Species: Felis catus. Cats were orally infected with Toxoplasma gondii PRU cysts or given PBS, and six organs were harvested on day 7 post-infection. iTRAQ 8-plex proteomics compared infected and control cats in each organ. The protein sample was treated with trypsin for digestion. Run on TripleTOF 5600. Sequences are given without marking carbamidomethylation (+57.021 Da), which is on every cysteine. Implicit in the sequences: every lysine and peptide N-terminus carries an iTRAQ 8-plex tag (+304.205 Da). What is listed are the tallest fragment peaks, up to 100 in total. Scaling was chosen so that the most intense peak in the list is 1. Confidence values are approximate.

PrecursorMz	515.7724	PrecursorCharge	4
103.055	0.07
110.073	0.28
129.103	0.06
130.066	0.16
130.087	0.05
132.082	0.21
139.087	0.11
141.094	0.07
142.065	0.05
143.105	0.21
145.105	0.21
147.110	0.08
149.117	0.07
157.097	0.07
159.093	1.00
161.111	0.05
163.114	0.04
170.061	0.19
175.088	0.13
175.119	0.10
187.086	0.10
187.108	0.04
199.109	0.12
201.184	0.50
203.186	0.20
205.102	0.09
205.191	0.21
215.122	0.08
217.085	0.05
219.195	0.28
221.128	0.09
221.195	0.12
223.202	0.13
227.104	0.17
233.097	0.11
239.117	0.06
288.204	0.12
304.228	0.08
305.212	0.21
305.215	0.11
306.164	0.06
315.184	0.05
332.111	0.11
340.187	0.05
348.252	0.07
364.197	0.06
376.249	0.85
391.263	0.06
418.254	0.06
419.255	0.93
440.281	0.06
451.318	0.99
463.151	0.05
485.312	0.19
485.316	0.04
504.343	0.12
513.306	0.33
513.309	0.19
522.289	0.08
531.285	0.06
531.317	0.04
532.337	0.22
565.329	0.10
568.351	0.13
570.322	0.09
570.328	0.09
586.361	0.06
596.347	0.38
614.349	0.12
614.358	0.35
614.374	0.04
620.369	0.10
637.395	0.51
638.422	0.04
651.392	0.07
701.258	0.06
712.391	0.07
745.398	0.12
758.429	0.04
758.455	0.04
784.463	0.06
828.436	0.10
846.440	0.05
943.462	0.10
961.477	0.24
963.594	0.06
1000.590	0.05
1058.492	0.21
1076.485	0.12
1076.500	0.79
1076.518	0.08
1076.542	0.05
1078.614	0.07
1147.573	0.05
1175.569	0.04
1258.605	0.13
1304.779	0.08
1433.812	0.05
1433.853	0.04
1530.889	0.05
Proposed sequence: AHTMTDDVTFWK
Confidence: 0.99
Mods: only the fixed ones | Calculated mass: 2059.0658 Da | Share of listed intensity explained: 48% | Cleavages seen: 11 of 11
Fragment matches:
110.073 → imm(H)
159.093 → imm(W)
205.102 → internal-TM-CO
233.097 → internal-TM
305.212 → whole tag
332.111 → internal-TDD
348.252 → a1
364.197 → b4-H2O^2
376.249 → b1
451.318 → y1
463.151 → internal-MTDD
485.312 → a2
513.309 → b2
586.361 → a3
596.347 → b3-H2O
614.358 → b3
620.369 → y2-NH3
637.395 → y2
745.398 → b4
784.463 → y3
828.436 → b5-H2O
846.440 → b5
943.462 → b6-H2O
961.477 → b6
1058.492 → b7-H2O
1076.500 → b7
1147.573 → a8
1175.569 → b8
1258.605 → b9-H2O